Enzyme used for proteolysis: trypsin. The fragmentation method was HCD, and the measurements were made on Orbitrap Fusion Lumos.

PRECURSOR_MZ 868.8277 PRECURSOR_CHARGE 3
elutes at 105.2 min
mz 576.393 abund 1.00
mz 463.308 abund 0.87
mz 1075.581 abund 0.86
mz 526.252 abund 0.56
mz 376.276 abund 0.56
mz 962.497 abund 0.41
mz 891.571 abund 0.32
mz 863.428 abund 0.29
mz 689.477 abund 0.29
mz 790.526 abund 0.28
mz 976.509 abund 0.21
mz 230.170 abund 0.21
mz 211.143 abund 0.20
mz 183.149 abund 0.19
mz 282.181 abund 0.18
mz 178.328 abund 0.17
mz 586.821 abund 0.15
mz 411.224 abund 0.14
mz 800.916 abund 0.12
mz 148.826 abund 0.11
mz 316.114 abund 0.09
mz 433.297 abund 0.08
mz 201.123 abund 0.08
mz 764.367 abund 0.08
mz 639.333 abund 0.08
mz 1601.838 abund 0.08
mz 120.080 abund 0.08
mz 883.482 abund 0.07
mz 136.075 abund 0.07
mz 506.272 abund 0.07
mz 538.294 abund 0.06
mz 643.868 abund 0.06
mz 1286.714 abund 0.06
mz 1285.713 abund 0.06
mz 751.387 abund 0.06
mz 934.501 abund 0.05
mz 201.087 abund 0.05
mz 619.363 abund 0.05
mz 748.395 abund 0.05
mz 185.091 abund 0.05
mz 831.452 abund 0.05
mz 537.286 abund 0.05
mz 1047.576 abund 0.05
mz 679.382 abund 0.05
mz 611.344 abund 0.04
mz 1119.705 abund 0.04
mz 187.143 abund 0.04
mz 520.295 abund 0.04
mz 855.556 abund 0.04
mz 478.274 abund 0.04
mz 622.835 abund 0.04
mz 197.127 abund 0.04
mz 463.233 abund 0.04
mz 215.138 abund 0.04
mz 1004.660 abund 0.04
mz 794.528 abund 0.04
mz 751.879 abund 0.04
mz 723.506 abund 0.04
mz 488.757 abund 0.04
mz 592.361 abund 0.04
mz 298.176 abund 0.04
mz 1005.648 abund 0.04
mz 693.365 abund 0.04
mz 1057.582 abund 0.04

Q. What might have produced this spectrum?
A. VPTAHLEDVLPLAEDITTILSK[TMT6plex] (confident, 99%)

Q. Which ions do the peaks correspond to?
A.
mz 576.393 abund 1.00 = y3
mz 463.308 abund 0.87 = y2
mz 1075.581 abund 0.86 = b10
mz 526.252 abund 0.56 = PLAED internal
mz 376.276 abund 0.56 = y1
mz 962.497 abund 0.41 = b9
mz 891.571 abund 0.32 = y6
mz 863.428 abund 0.29 = b8
mz 689.477 abund 0.29 = y4
mz 790.526 abund 0.28 = y5
mz 976.509 abund 0.21 = ?
mz 230.170 abund 0.21 = cleaved tag
mz 211.143 abund 0.20 = LP internal
mz 183.149 abund 0.19 = LP-28 internal
mz 282.181 abund 0.18 = PLA internal
mz 178.328 abund 0.17 = ?
mz 586.821 abund 0.15 = b11(2+)
mz 411.224 abund 0.14 = PLAE internal
mz 800.916 abund 0.12 = b15(2+)
mz 148.826 abund 0.11 = ?
mz 316.114 abund 0.09 = AED internal
mz 433.297 abund 0.08 = ?
mz 201.123 abund 0.08 = LS internal
mz 764.367 abund 0.08 = ?
mz 639.333 abund 0.08 = PLAEDI internal
mz 1601.838 abund 0.08 = ?
mz 120.080 abund 0.08 = ?
mz 883.482 abund 0.07 = ?
mz 136.075 abund 0.07 = ?
mz 506.272 abund 0.07 = b5
mz 538.294 abund 0.06 = b10(2+)
mz 643.868 abund 0.06 = ?
mz 1286.714 abund 0.06 = b12 iso1
mz 1285.713 abund 0.06 = b12
mz 751.387 abund 0.06 = ?
mz 934.501 abund 0.05 = a9
mz 201.087 abund 0.05 = AE internal
mz 619.363 abund 0.05 = b6
mz 748.395 abund 0.05 = b7
mz 185.091 abund 0.05 = ?
mz 831.452 abund 0.05 = ?
mz 537.286 abund 0.05 = ?
mz 1047.576 abund 0.05 = ?
mz 679.382 abund 0.05 = ?
mz 611.344 abund 0.04 = ?
mz 1119.705 abund 0.04 = ?
mz 187.143 abund 0.04 = IT-28 internal
mz 520.295 abund 0.04 = ?
mz 855.556 abund 0.04 = ?
mz 478.274 abund 0.04 = a5
mz 622.835 abund 0.04 = ?
mz 197.127 abund 0.04 = b2
mz 463.233 abund 0.04 = ?
mz 215.138 abund 0.04 = IT internal
mz 1004.660 abund 0.04 = y7
mz 794.528 abund 0.04 = ?
mz 751.879 abund 0.04 = ?
mz 723.506 abund 0.04 = ?
mz 488.757 abund 0.04 = ?
mz 592.361 abund 0.04 = ?
mz 298.176 abund 0.04 = b3
mz 1005.648 abund 0.04 = ?
mz 693.365 abund 0.04 = ?
mz 1057.582 abund 0.04 = ?

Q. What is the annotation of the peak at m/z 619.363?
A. The m/z 619.363 peak is b6, meaning the first 6 residues (VPTAHL), charge 1+.

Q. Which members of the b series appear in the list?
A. b2, b3, b5, b6, b7, b8, b9, b10, b11, b12 and b15.

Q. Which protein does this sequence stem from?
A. Vitamin D-binding protein (GC, Q3MHN5, Bos taurus), residues 243 to 264.